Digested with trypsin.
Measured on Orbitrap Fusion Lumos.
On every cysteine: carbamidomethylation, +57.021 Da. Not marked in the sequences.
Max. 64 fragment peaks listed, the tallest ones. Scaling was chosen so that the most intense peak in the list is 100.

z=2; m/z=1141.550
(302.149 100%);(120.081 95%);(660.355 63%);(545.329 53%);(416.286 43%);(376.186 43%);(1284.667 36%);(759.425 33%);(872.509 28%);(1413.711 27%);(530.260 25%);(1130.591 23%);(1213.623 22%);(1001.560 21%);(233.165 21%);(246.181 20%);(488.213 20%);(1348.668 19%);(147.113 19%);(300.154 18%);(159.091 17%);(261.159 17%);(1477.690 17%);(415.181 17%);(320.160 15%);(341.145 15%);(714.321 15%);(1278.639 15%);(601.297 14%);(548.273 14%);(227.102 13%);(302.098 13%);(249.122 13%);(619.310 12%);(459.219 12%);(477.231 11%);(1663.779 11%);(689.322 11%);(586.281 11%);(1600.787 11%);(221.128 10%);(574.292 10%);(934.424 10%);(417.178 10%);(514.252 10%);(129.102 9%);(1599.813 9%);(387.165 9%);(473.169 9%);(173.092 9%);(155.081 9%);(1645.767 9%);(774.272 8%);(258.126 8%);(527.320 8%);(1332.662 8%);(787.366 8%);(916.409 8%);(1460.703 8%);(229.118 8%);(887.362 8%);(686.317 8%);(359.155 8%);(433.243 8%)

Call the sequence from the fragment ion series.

With m/z 1141.550 and charge 2+, the precursor has a neutral mass of 2281.085 Da.

Stepping through the y ions from the C-terminus, beginning from water plus a proton (19.018):
y1 147.113: +128.095 = K
y2 246.181: +99.068 = V
y4 416.286: +170.105 = a gap, perhaps A + V, or G + L/I
y5 545.329: +129.043 = E
y6 660.355: +115.026 = D
y7 759.425: +99.070 = V
y8 872.509: +113.084 = L/I
y9 1001.560: +129.051 = E
y10 1130.591: +129.031 = E
y12 1348.668: +218.077 = a gap, perhaps A + M(+15.99), or M + S
y14 1663.779: +315.111 = a gap, perhaps E + W
MH+ minus the last y ion: 618.31 = residues not identified by this step

In the b series, reading runs from the N-terminus and begins at a proton (1.007):
b2 173.092: +172.085 = a gap, perhaps A + T
b3 320.160: +147.068 = F
b4 433.243: +113.083 = L/I
b5 548.273: +115.030 = D
b6 619.310: +71.037 = A
b8 934.424: +315.114 = a gap, perhaps E + W

So far the sequence reads [gap 172.085]FLDA[gap 315.114][gap 218.077]EELVDE[gap 170.105]VK, with masses in place of the unread parts. L = Leu or Ile.

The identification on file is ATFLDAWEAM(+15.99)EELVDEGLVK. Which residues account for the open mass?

The gap of 172.085 is AT, calculated 172.085.
The gap of 315.114 is WE, calculated 315.122.
The gap of 218.077 is AM(+15.99), calculated 218.073.
The gap of 170.105 is GL, calculated 170.106.
Total: 2281.082 Da calculated, 2281.085 Da from the precursor.

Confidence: 99%
Matched peaks: 120.08 = immonium F; 129.10 = y1-H2O; 147.11 = y1; 155.08 = b2-H2O; 159.09 = immonium W; 173.09 = b2; 221.13 = internal TF-CO; 229.12 = internal LD; 233.17 = internal FL-CO; 246.18 = y2; 249.12 = internal TF; 261.16 = internal FL; 300.15 = internal LDA; 302.10 = internal DEG; 302.15 = b3-H2O; 320.16 = b3; 376.19 = internal FLD; 387.17 = internal AWE; 415.18 = internal DEGL; 416.29 = y4; 433.24 = b4; 477.23 = internal TFLD; 527.32 = y5-H2O; 530.26 = b5-H2O; 545.33 = y5; 548.27 = b5; 601.30 = b6-H2O; 619.31 = b6; 660.36 = y6; 759.43 = y7; 787.37 = b7-H2O; 872.51 = y8; 916.41 = b8-H2O; 934.42 = b8; 1001.56 = y9; 1130.59 = y10; 1213.62 = y11-CH4SO; 1284.67 = y12-CH4SO; 1348.67 = y12; 1413.71 = y13-CH4SO; 1477.69 = y13; 1645.77 = y14-H2O; 1663.78 = y14